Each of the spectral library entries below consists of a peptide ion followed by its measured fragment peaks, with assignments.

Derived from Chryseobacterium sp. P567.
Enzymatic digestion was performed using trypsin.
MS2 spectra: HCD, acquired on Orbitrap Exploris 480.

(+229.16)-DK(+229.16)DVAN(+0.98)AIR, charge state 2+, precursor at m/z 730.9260
110.07 ; intensité 5
156.12 ; intensité 3
157.13 ; intensité 4
158.09 ; intensité 4 <y1-NH3>
159.13 ; intensité 3
173.15 ; intensité 4
175.12 ; intensité 35 <y1>
202.08 ; intensité 90
230.17 ; intensité 44 <tag ion>
248.18 ; intensité 4
289.21 ; intensité 8
317.20 ; intensité 13 <a1>
344.21 ; intensité 6
345.20 ; intensité 6 <b1>
359.24 ; intensité 56 <y3>
376.28 ; intensité 11
392.20 ; intensité 4
401.21 ; intensité 4
409.24 ; intensité 9
473.33 ; intensité 3
489.36 ; intensité 4
508.36 ; intensité 5
508.86 ; intensité 7
530.35 ; intensité 23
544.33 ; intensité 3
551.81 ; intensité 22 <b6++>
558.83 ; intensité 32 <y8++>
587.33 ; intensité 16 <b7++>
643.87 ; intensité 8 <b8++>
644.37 ; intensité 27 <y6>
652.87 ; intensité 4
690.41 ; intensité 4
698.91 ; intensité 20
699.41 ; intensité 100
699.49 ; intensité 3
700.91 ; intensité 13
713.90 ; intensité 4
721.93 ; intensité 14 <parent-H2O++>
722.41 ; intensité 32 <parent-NH3++>
758.42 ; intensité 6
817.48 ; intensité 26 <b3>
868.47 ; intensité 6
901.53 ; intensité 5
916.56 ; intensité 3 <b4>
932.47 ; intensité 5
987.59 ; intensité 3 <b5>
1081.62 ; intensité 12
1102.61 ; intensité 48 <b6>
1116.66 ; intensité 6 <y8>
1117.64 ; intensité 3
1145.63 ; intensité 4
1168.65 ; intensité 3
1173.65 ; intensité 10 <b7>
1231.68 ; intensité 8
1240.69 ; intensité 4
1242.70 ; intensité 3
1243.70 ; intensité 4
1286.72 ; intensité 10 <b8>
1288.71 ; intensité 7
1302.72 ; intensité 14
1303.72 ; intensité 31
1305.73 ; intensité 30
1306.73 ; intensité 32
1307.72 ; intensité 5
Reliability: 0.99

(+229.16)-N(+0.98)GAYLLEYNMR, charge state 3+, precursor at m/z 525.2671
110.07 ; intensité 5
119.05 ; intensité 2
120.08 ; intensité 15
136.08 ; intensité 55 <immonium Y>
158.09 ; intensité 4 <y1-NH3>
170.09 ; intensité 2
174.07 ; intensité 1
175.12 ; intensité 17 <y1>
176.07 ; intensité 3
181.06 ; intensité 2
197.13 ; intensité 1
198.09 ; intensité 3
199.18 ; intensité 4
202.08 ; intensité 17
215.14 ; intensité 7 <int LE-CO>
218.10 ; intensité 2 <int NM-CO>
230.17 ; intensité 10 <tag ion>
243.13 ; intensité 5 <int LE>
246.09 ; intensité 2 <int NM>
247.11 ; intensité 5
248.18 ; intensité 7
265.12 ; intensité 4 <int EY-CO>
273.21 ; intensité 2
275.10 ; intensité 2 <int EY-H2O>
278.11 ; intensité 5 <int YN>
289.13 ; intensité 6 <y2-NH3>
293.11 ; intensité 2 <int EY>
306.16 ; intensité 5 <y2>
312.18 ; intensité 4
345.20 ; intensité 25 <b1>
376.28 ; intensité 6
386.15 ; intensité 3
389.15 ; intensité 5 <int EYN-H2O>
401.27 ; intensité 4
402.22 ; intensité 4 <b2>
402.25 ; intensité 2
403.18 ; intensité 8 <y3-NH3>
407.16 ; intensité 3 <int EYN>
420.20 ; intensité 10 <y3>
445.26 ; intensité 11 <a3>
473.26 ; intensité 45 <b3>
487.31 ; intensité 1
549.21 ; intensité 2
549.33 ; intensité 3
566.24 ; intensité 3 <y4-NH3>
583.27 ; intensité 46 <y4>
606.34 ; intensité 11
608.32 ; intensité 33 <a4>
635.32 ; intensité 4
636.32 ; intensité 100 <b4>
690.40 ; intensité 2
691.41 ; intensité 2
694.30 ; intensité 8 <y5-H2O>
695.29 ; intensité 3 <y5-NH3>
712.31 ; intensité 61 <y5>
721.41 ; intensité 14 <a5>
725.42 ; intensité 3
749.40 ; intensité 48 <b5>
753.41 ; intensité 3
807.38 ; intensité 2 <y6-H2O>
825.39 ; intensité 37 <y6>
862.48 ; intensité 5 <b6>
938.48 ; intensité 4 <y7>
950.49 ; intensité 4
Reliability: 0.99